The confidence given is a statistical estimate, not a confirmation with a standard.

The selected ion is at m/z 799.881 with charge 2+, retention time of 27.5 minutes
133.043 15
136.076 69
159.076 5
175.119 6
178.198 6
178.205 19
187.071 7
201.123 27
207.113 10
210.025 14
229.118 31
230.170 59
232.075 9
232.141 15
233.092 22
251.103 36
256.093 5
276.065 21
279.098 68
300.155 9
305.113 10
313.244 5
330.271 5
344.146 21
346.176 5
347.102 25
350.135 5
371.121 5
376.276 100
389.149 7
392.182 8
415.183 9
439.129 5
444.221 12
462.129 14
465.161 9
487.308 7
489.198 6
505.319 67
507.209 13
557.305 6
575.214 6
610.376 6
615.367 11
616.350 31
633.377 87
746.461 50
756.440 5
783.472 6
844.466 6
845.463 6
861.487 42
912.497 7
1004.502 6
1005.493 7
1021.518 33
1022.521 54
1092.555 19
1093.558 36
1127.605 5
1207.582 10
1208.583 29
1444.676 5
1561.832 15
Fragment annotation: 376.28 [y1] | 633.38 [y3] | 136.08 [Y immonium] | 279.10 [b2] | 505.32 [y2] | 230.17 [whole tag] | 746.46 [y4] | 861.49 [y5] | 251.10 [a2] | 1021.52 [y6] | 616.35 [y3-NH3] | 229.12 [int DL] | 201.12 [int DL-CO] | 347.10 [int DAC(cam)] | 276.07 [int C(cam)D] | 344.15 [int DLD] | 1092.56 [y7] | 133.04 [C(cam) immonium] | 462.13 [int DAC(cam)D] | 507.21 [b4] | 615.37 [y3-H2O] | 1207.58 [y8] | 300.16 [int LDA] | 415.18 [int DLDA] | 232.08 [int AC(cam)] | 392.18 [b3] | 187.07 [int DA] | 487.31 [y2-H2O] | 389.15 [int C(cam)DI] | 489.20 [b4-H2O] | 844.47 [y5-NH3] | 159.08 [int DA-CO]
Top candidate: YDLDAC(cam)DIQEK(tmt), probability 99%
PTMs: carbamidomethylation on C6 and a TMT 6/10/11-plex tag on K11
Explained intensity: 72%
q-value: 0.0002
Observed mass: 1597.747 Da

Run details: The sample originates from Mus musculus. Sample details: run type: fraction series; material: liver; genotype: Hlcs floxed; time: 24 h fasted; tmt mix: eGFP-injected control and iCre-injected Hlcs liver knockout; fraction: 1. Digestion protease: trypsin. Mass spectrometer: Orbitrap Fusion Lumos. Fragmentation method: HCD.